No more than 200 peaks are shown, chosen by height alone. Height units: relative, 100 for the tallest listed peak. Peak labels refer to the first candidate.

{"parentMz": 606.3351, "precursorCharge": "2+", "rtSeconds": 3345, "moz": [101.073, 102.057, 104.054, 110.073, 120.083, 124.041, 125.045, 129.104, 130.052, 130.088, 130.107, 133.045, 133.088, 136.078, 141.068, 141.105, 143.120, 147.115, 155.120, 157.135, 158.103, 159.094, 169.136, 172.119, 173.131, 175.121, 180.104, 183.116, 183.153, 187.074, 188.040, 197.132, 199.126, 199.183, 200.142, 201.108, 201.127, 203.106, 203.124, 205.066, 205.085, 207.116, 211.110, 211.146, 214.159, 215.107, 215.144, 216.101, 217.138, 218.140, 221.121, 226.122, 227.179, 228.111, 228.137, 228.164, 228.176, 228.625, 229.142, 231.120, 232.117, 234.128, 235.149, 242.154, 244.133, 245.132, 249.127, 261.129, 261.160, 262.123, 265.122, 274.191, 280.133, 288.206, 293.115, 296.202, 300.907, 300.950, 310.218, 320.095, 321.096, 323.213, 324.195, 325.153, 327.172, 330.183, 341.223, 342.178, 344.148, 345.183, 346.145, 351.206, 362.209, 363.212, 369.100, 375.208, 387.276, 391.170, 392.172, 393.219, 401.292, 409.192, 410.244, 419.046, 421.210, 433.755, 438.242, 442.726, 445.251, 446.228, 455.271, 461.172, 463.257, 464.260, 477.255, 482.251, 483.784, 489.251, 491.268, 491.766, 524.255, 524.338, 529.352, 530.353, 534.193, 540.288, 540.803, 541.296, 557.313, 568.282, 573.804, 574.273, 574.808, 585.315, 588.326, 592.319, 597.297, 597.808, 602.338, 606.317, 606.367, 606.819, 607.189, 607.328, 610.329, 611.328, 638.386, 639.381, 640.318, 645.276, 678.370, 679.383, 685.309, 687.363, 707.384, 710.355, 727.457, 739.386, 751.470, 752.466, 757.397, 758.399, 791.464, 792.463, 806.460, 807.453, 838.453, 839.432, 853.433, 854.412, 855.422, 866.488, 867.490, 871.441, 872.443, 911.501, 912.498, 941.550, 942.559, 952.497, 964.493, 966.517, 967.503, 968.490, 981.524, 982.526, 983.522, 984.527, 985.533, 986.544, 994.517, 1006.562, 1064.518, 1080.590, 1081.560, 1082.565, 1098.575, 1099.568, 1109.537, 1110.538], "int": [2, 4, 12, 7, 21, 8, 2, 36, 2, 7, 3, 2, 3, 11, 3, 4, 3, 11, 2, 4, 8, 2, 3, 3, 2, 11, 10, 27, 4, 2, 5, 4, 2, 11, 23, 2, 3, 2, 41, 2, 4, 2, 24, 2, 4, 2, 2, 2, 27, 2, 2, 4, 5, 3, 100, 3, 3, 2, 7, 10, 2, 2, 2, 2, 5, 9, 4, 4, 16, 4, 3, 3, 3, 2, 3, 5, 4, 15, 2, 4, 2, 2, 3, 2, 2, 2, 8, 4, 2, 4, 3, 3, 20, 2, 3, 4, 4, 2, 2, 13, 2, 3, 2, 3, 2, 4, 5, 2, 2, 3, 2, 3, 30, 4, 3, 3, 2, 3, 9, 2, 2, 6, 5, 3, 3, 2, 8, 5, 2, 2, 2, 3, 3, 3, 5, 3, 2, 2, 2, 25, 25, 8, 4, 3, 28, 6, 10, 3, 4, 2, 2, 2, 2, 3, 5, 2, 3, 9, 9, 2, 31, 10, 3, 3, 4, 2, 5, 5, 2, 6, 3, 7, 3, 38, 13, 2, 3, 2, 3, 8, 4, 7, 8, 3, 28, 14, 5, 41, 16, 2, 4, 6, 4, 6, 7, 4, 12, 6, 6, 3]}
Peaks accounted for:
y1 147.115
y2 261.160
y3 362.209
y4 463.257
y5 610.329
y6 757.397
y7 871.441
y8 984.527
y9 1098.575
b2 228.137
b3 341.223
b4 455.271
b5 602.338
y1-H2O 129.104
y1-NH3 130.088
y2-NH3 244.133
y3-NH3 345.183
y4-H2O 445.251
y4-NH3 446.228
y5-H2O 592.319
y6-H2O 739.386
y7-H2O 853.433
y7-NH3 854.412
y8-H2O 966.517
y8-NH3 967.503
b2-NH3 211.110
b3-H2O 323.213
b3-NH3 324.195
b4-NH3 438.242
b5-NH3 585.315
a2 200.142
int(TT) 203.106
int(TN) 216.101
int(NF-CO) 234.128
int(FT) 249.127
int(NF) 262.123
int(LNF) 375.208
int(NFF) 409.192
int(NLNF) 489.251
immonium F 120.083
y1-H2O 13C 130.107
y3 13C 363.212
y4 13C 464.260
y5 13C 611.328
y6 13C 758.399
y7-NH3 13C 855.422
y7 13C 872.443
y8 13C 985.533
y8 13C2 986.544
Putative peptide: LNLNFFTTNK [confident]
Modified residues: none | Formula: C56H86N14O16 | Monoisotopic mass: 1210.6346 Da | Species: Carnobacterium maltaromaticum | Precursor neutral mass: 1210.656 Da | Order not fixed by the main ion series: none

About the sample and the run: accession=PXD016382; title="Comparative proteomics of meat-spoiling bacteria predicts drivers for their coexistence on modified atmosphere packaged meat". The sample: material: bacterial cells; medium: meat simulation medium; time: exponential growth phase. Peptides were produced with trypsin as the protease. Setup: Q Exactive HF-X, HCD.